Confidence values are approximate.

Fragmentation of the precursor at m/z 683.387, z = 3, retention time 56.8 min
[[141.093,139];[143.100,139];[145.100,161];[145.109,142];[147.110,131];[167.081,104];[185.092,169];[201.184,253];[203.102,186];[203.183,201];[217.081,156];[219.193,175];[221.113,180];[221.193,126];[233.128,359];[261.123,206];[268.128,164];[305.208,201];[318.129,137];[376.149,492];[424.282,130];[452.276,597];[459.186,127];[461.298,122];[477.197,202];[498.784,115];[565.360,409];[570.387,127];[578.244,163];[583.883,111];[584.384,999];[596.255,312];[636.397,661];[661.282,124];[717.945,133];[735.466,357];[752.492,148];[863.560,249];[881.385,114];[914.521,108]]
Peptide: (itraq8)-FLAVK(itraq8)PSTPYDTT - 0.99
Calculated monoisotopic mass: 2047.1451 Da
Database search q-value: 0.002
Measured neutral mass: 2047.139 Da
Peak labels: 221.113 (y2); 596.255 (y5); 881.385 (y8); 452.276 (b1); 565.360 (b2); 636.397 (b3); 735.466 (b4); 584.384 (b5²⁺); 914.521 (b11²⁺); 203.102 (y2-H2O); 318.129 (y3-H2O); 578.244 (y5-H2O); 717.945 (b8-H2O²⁺); 424.282 (a1); 167.081 (internal PS-H2O); 185.092 (internal PS); 217.081 (internal DT); 233.128 (internal PY-CO); 261.123 (internal PY); 376.149 (internal PYD); 477.197 (internal TPYD); 661.282 (internal PSTPYD)

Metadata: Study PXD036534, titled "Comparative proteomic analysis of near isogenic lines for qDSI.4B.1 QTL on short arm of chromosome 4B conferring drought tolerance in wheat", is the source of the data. The biological material was derived from Triticum aestivum. Near-isogenic wheat lines differing at the drought tolerance QTL qDSI.4B.1 on chromosome 4BS (tolerant versus susceptible isolines) were grown under well-watered or drought stress conditions, and flag leaves were sampled 7 days after anthesis. Leaf proteomes were compared by iTRAQ 8-plex labelling to find proteins behind the tolerance, with three biological replicates. Sample details: strain: near-isogenic line pair qDSI.4B.1-8; material: flag leaf; time: 7 days after anthesis; fraction: 8. The proteins were cleaved with trypsin. The mass spectrometer was Q Exactive HF.